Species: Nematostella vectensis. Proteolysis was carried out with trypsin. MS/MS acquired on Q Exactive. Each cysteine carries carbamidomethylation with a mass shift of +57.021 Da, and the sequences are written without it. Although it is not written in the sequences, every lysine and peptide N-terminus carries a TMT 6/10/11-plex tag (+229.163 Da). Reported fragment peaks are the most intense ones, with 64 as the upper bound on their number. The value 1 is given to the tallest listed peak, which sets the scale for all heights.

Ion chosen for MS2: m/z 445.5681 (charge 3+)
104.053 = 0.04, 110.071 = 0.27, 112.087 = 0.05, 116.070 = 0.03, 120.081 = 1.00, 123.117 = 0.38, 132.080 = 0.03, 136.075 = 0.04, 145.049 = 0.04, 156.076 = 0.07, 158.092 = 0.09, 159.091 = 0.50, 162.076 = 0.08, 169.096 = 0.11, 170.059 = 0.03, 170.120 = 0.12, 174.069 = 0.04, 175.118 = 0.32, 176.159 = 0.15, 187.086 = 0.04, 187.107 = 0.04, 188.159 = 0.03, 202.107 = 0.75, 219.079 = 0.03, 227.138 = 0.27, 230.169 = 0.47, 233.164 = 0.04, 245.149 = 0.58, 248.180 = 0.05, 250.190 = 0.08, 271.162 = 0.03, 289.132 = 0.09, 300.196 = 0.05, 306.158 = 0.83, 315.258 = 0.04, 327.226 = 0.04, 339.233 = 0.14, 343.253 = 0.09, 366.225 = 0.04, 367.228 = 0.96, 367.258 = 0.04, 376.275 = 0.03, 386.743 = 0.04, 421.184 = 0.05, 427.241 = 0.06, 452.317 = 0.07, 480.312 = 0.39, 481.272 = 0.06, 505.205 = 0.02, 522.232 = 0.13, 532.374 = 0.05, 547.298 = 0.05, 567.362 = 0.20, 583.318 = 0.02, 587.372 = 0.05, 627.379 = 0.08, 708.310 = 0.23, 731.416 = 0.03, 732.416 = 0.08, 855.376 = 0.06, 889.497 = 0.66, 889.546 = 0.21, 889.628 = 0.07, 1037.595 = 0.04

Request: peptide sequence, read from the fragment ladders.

For the precursor at m/z 445.5681 in charge state 3+, the neutral mass is 1333.682 Da.

y ladder from the C-terminus, baseline water + proton = 19.018:
y1 175.118: +156.100 = R
y2 306.158: +131.040 = M
y3 421.184: +115.026 = D
y4 522.232: +101.048 = T
y5 708.310: +186.078 = W
y6 855.376: +147.066 = F
Last y ion to whole peptide (MH+): 479.31 = possibly H + L/I, after taking off the terminal +229.16 (order not shown)

We read the b series from the N-terminus, starting from a proton (1.007):
b1 367.228: +366.221 = H with the terminal +229.16
b2 480.312: +113.084 = L/I
b3 627.379: +147.067 = F

HIFWTDMR is the matched peptide, and its calculated mass is 1333.680 Da. Caveat: nothing in these steps tells L from I.

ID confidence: 0.99
Ions assigned:
mz,ion
104.05,imm. M
110.07,imm. H
112.09,imm. R-17
120.08,imm. F
158.09,y1-17
159.09,imm. W
175.12,y1
230.17,tag ion
289.13,y2-17
306.16,y2
339.23,a1
367.23,b1
421.18,y3
452.32,a2
480.31,b2
505.21,y4-17
522.23,y4
627.38,b3
708.31,y5
855.38,y6